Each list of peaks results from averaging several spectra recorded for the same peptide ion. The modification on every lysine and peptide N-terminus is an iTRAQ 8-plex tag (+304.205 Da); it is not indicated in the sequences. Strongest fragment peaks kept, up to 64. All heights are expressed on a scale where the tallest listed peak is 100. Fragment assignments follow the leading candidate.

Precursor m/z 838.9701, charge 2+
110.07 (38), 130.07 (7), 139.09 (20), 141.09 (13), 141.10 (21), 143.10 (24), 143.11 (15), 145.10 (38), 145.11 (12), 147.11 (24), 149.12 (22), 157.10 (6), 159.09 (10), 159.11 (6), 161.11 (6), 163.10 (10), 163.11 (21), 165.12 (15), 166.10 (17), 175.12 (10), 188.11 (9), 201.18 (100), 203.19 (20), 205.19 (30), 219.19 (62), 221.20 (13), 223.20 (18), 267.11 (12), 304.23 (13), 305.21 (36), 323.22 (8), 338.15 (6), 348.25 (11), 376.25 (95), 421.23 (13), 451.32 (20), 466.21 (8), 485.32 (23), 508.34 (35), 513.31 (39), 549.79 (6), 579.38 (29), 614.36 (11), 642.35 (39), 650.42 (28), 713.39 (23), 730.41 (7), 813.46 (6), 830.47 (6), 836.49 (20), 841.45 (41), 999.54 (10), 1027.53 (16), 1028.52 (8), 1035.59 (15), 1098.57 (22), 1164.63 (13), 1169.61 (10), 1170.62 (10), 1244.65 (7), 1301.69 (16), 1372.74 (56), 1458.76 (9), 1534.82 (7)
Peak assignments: {"451.32": "y1 +K", "508.34": "y2 +G", "579.38": "y3 +A", "650.42": "y4 +A", "836.49": "y5 +W", "1035.59": "y7 +AQ", "1164.63": "y8 +E", "1301.69": "y9 +H", "376.25": "b1 +A", "513.31": "b2 +H", "642.35": "b3 +E", "713.39": "b4 +A", "841.45": "b5 +Q", "421.23": "b5^2", "1027.53": "b6 +W", "1098.57": "b7 +A", "549.79": "b7^2", "1169.61": "b8 +A", "348.25": "a1", "485.32": "a2", "614.36": "a3", "813.46": "a5", "999.54": "a6", "830.47": "prec-NH3^2", "267.11": "int. HE", "338.15": "int. HEA", "466.21": "int. HEAQ", "110.07": "imm H", "159.09": "imm W", "305.21": "whole tag", "1170.62": "b8+i"}
Suggested sequence: AHEAQWAAGK, 99%
Modifications: only the fixed ones | Monoisotopic mass: 1675.9256 Da | Protein match: Hydrogenase-1 large chain (hyaB, P0ACD8) | Residues: 456-465 | Order taken from the database: none

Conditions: The sample originates from Escherichia coli. Peptides were fragmented with HCD.